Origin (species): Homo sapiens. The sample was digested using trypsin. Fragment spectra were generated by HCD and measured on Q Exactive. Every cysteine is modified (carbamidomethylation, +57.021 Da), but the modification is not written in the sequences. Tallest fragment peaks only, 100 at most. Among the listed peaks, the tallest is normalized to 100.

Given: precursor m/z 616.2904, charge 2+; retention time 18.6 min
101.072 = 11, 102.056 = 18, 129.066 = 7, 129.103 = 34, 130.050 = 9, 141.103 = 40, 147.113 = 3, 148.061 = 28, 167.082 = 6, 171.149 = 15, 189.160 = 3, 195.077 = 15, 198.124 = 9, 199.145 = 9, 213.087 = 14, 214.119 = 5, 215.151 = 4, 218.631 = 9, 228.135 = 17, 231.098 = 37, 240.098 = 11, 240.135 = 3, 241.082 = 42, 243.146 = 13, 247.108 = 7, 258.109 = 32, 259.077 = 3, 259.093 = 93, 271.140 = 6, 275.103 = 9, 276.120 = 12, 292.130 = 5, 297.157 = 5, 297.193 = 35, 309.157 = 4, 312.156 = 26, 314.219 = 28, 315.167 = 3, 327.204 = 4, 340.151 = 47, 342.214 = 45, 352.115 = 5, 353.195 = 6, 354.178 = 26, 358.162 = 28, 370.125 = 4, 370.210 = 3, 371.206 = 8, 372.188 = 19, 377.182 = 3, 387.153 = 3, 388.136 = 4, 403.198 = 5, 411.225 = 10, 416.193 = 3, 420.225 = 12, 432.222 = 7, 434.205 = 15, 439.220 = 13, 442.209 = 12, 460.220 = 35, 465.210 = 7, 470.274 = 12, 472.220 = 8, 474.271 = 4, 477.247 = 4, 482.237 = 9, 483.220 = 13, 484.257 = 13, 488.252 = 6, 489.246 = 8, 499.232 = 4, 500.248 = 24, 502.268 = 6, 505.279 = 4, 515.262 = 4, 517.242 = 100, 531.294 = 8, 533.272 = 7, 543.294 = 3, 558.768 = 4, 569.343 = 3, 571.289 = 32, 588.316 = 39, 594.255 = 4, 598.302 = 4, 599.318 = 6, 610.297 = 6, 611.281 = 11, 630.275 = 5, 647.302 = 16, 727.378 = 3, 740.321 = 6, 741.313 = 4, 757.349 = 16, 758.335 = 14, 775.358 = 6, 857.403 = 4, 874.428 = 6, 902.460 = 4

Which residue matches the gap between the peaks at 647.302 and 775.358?
The interval measures 128.056 and matches glutamine (Q), residue mass 128.059.

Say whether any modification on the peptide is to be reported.
Yes, the following: a diglycine remnant of ubiquitin on K6.

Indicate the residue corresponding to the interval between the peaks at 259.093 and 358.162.
Observed difference: 99.069. Matching residue: valine (V). Residue mass: 99.068.

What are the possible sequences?
EEVVQK[+114.0429]EQE
Probability correct: 90%
Also possible: none close

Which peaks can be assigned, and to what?
| m/z | ion |
|---|---|
| 148.06 | y1 +E |
| 276.12 | y2 +Q |
| 647.30 | y4 +K[+114.0429]E |
| 775.36 | y5 +Q |
| 874.43 | y6 +V |
| 259.09 | b2 +EE |
| 358.16 | b3 +V |
| 130.05 | y1-H2O |
| 258.11 | y2-H2O |
| 387.15 | y3-H2O |
| 388.14 | y3-NH3 |
| 630.28 | y4-NH3 |
| 757.35 | y5-H2O |
| 758.34 | y5-NH3 |
| 857.40 | y6-NH3 |
| 241.08 | b2-H2O |
| 340.15 | b3-H2O |
| 439.22 | b4-H2O |
| 102.06 | a1 |
| 231.10 | a2 |
| 327.20 | internal VVQ |
| 470.27 | internal VQK[+114.0429] |
| 482.24 | internal QK[+114.0429]E-H2O |
| 500.25 | internal QK[+114.0429]E |
| 569.34 | internal VVQK[+114.0429] |
| 599.32 | internal VQK[+114.0429]E |
| 101.07 | imm Q |